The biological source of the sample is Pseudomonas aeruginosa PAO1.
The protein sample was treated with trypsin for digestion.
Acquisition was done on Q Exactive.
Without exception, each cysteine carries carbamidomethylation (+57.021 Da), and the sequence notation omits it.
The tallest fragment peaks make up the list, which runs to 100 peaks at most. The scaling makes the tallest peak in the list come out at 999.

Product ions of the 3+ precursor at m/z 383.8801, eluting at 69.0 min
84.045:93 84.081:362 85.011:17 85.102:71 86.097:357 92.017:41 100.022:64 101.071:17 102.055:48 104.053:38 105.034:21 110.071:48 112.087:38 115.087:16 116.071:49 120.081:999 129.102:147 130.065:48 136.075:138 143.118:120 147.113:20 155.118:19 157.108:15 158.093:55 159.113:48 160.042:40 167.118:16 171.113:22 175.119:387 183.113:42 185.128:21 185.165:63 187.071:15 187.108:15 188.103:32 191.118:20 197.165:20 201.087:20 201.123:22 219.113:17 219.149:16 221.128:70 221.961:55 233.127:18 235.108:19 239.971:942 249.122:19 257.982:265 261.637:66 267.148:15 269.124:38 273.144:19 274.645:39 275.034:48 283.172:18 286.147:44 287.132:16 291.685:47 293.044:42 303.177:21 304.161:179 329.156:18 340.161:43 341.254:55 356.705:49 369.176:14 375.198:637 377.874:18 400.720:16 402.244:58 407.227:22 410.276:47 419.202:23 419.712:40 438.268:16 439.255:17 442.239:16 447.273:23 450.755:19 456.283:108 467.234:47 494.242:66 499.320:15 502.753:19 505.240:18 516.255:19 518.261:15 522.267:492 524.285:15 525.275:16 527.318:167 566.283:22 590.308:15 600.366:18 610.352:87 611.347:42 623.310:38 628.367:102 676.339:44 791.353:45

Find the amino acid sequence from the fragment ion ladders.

Taking the precursor at m/z 383.8801 with its charge of 3+, we get a neutral mass of 1148.618 Da.

From a start of water plus a proton (19.018), the y ions read from the C-terminal end:
y1 175.119: +156.101 = R
y2 304.161: +129.042 = E
y3 375.198: +71.037 = A
y4 522.267: +147.069 = F
y5 623.310: +101.043 = T
Beyond the last y ion, up to the whole peptide (MH+): 526.32 = a gap of unknown composition

We read the b series from the N-terminus, starting from a proton (1.007):
b? 341.254: +340.247 = a gap of unknown composition
b? 456.283: +115.029 = D
b? 527.318: +71.035 = A
b? 628.367: +101.049 = T

From these steps alone: (340.247 Da)DATFAER.

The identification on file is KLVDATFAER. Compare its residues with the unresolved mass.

- KLV: calculated 340.247, observed 340.247
Total: 1148.619 Da calculated, 1148.618 Da from the precursor.

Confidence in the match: high
Labelled peaks: 175.119 -> y1 +R, 304.161 -> y2 +E, 375.198 -> y3 +A, 188.103 -> y3++, 522.267 -> y4 +F, 261.637 -> y4++, 623.310 -> y5 +T, 341.254 -> b3 +KLV, 456.283 -> b4 +D, 527.318 -> b5 +A, 628.367 -> b6 +T, 157.108 -> y1-H2O, 158.093 -> y1-NH3, 286.147 -> y2-H2O, 287.132 -> y2-NH3, 505.240 -> y4-NH3, 676.339 -> y6-H2O, 502.753 -> y9-NH3++, 438.268 -> b4-H2O, 439.255 -> b4-NH3, 610.352 -> b6-H2O, 499.320 -> a5, 600.366 -> a6, 377.874 -> precursor-H2O+++, 187.071 -> int. DA, 191.118 -> int. FA-CO, 201.087 -> int. AE, 219.113 -> int. FA, 221.128 -> int. TF-CO, 249.122 -> int. TF, 84.045 -> E-H2O immonium, 84.081 -> K-NH3 immonium, 86.097 -> L/I immonium, 102.055 -> E immonium, 112.087 -> R-NH3 immonium, 120.081 -> F immonium